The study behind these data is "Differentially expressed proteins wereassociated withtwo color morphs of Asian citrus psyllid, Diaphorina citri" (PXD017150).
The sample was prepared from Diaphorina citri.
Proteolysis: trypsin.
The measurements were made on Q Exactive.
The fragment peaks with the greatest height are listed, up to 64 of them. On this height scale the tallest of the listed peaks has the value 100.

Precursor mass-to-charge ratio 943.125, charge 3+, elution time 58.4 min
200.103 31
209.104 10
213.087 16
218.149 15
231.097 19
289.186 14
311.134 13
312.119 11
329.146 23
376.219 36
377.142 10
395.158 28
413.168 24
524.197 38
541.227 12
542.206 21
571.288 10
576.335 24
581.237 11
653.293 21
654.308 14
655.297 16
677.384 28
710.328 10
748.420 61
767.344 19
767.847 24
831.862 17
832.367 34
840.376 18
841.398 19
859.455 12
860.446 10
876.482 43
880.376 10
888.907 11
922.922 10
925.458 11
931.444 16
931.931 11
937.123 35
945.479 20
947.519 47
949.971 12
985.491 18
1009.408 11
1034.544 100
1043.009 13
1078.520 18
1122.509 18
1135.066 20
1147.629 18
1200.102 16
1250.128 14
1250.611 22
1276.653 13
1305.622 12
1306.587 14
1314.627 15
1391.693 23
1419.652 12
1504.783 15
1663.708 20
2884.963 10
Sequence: QAETELADAHEQLN(+0.98)ELSAQATSISAAK, probability 98%
Modifications: deamidation on N14; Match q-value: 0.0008; Protein match: Myosin heavy chain, muscle-like (LOC103512418, A0A3Q0IZQ4); Position in protein: 968-994; Species: Diaphorina citri; Measured neutral mass: 2826.353 Da
Peak labels: 218.149 -> y2, 289.186 -> y3, 376.219 -> y4, 576.335 -> y6, 677.384 -> y7, 748.420 -> y8, 876.482 -> y9, 947.519 -> y10, 1034.544 -> y11, 1147.629 -> y12, 1276.653 -> y13, 1391.693 -> y14, 1504.783 -> y15, 949.971 -> y18^2, 985.491 -> y19^2, 1043.009 -> y20^2, 1078.520 -> y21^2, 1135.066 -> y22^2, 1250.128 -> y24^2, 1314.627 -> y25^2, 200.103 -> b2, 329.146 -> b3, 1305.622 -> b25^2, 859.455 -> y9-17, 311.134 -> b3-18, 312.119 -> b3-17, 413.168 -> b4-17, 541.227 -> b5-18, 542.206 -> b5-17, 654.308 -> b6-18, 655.297 -> b6-17, 840.376 -> b8-18, 653.293 -> b12-18^2, 1419.652 -> b13-17, 710.328 -> b13-17^2, 767.344 -> b14-18^2, 767.847 -> b14-17^2, 1663.708 -> b15-17, 831.862 -> b15-18^2, 832.367 -> b15-17^2, 888.907 -> b16-17^2, 931.931 -> b17-18^2, 937.123 -> precursor-18^3, 209.104 -> int(AH), 213.087 -> int(ET-18), 231.097 -> int(ET)